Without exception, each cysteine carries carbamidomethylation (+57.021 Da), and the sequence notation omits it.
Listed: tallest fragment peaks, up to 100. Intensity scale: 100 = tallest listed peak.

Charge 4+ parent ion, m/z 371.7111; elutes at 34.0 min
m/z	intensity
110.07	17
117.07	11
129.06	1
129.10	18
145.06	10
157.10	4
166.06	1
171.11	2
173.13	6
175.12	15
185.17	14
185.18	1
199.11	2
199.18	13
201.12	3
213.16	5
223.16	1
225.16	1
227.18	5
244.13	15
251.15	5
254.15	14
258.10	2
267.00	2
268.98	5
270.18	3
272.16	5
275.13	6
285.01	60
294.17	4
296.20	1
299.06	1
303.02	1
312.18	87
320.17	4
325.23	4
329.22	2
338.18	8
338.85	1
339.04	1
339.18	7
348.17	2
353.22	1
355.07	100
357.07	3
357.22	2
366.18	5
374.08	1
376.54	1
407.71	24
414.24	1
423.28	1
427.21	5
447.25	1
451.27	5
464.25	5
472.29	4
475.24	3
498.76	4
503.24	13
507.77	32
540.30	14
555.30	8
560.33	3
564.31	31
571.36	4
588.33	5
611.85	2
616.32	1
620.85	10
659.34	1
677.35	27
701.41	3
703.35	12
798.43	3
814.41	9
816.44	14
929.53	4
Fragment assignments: {"175.12": "y1 +R", "312.18": "y2 +H", "427.21": "y3 +D", "540.30": "y4 +L", "677.35": "y5 +H", "339.18": "y5^2+", "814.41": "y6 +H", "407.71": "y6^2+", "464.25": "y7^2+ +I", "507.77": "y8^2+ +S", "338.85": "y8^3+", "564.31": "y9^2+ +L", "376.54": "y9^3+", "620.85": "y10^2+ +I", "414.24": "y10^3+", "145.06": "b2 +SG", "244.13": "b3 +V", "357.22": "b4 +I", "294.17": "y2-H2O", "659.34": "y5-H2O", "498.76": "y8-H2O^2+", "555.30": "y9-H2O^2+", "611.85": "y10-H2O^2+", "117.07": "a2", "329.22": "a4", "129.10": "GV-CO internal", "157.10": "GV internal", "173.13": "LS-CO internal", "185.17": "VI-CO internal", "199.18": "IL-CO internal", "201.12": "LS internal", "213.16": "VI internal", "223.16": "IH-CO internal", "227.18": "IL internal", "251.15": "IH internal", "270.18": "GVI internal", "275.13": "HH internal", "320.17": "SIH-H2O internal", "338.18": "SIH internal", "366.18": "HLD internal", "451.27": "LSIH internal", "475.24": "SIHH internal", "503.24": "HHLD internal", "110.07": "imm H"}
Suggested sequence: SGVILSIHHLDHR
Estimated confidence: very high, 99%
Elemental formula: C65H106N22O18 | Calculated mass: 1482.8055 Da | Precursor mass error: +6.6 ppm | Share of listed intensity explained: 64% | From protein: Protein kinase C-binding protein NELL2 (NELL2, Q99435) | Species: Homo sapiens

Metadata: The sample under study is from Homo sapiens. Tandem mass spectra were obtained by HCD.